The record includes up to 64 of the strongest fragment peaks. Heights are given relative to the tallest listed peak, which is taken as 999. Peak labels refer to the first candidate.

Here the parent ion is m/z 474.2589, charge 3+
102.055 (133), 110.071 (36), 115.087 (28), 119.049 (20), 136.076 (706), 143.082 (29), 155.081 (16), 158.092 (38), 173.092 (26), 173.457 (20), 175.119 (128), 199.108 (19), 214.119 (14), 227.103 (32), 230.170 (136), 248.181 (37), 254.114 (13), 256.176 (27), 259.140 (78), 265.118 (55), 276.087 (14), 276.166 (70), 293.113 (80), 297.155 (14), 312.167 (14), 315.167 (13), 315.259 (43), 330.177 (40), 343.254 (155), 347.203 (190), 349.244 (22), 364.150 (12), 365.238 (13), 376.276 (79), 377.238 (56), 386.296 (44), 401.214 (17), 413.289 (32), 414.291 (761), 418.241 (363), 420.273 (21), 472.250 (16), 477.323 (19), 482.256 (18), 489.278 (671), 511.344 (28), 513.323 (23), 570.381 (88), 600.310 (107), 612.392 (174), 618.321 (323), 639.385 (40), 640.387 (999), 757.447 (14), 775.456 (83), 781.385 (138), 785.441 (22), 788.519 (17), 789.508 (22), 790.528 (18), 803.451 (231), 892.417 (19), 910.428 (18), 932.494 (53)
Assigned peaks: 175.119 (y1) | 276.166 (y2) | 347.203 (y3) | 418.241 (y4) | 489.278 (y5) | 618.321 (y6) | 781.385 (y7) | 910.428 (y8) | 343.254 (b1) | 414.291 (b2) | 511.344 (b3) | 640.387 (b4) | 803.451 (b5) | 932.494 (b6) | 158.092 (y1-17) | 259.140 (y2-17) | 330.177 (y3-17) | 401.214 (y4-17) | 472.250 (y5-17) | 600.310 (y6-18) | 892.417 (y8-18) | 785.441 (b5-18) | 315.259 (a1) | 386.296 (a2) | 612.392 (a4) | 775.456 (a5) | 115.087 (int(AA-28)) | 143.082 (int(AA)) | 155.081 (int(AT-18)) | 173.092 (int(AT)) | 199.108 (int(PE-28)) | 214.119 (int(AAA)) | 227.103 (int(PE)) | 265.118 (int(EY-28)) | 293.113 (int(EY)) | 315.167 (int(AAAT)) | 364.150 (int(YEA)) | 102.055 (imm(E)) | 136.076 (imm(Y)) | 230.170 (whole tag)
Leading candidate: [TMT6plex]-LAPEYEAAATR (very strong)
Mods: a TMT 6/10/11-plex tag on the N-terminus
Formula: C60[13C]4H102N15[15N]O20
Calculated monoisotopic mass: 1419.7561 Da
Error: -0.9 ppm
Intensity explained: 90%
Stretches of unproven order: none

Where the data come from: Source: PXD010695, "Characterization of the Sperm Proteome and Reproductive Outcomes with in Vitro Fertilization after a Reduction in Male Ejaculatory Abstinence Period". This sample is of Homo sapiens origin. The peptides result from digestion with trypsin. Fragmentation: HCD; instrument: Orbitrap Fusion.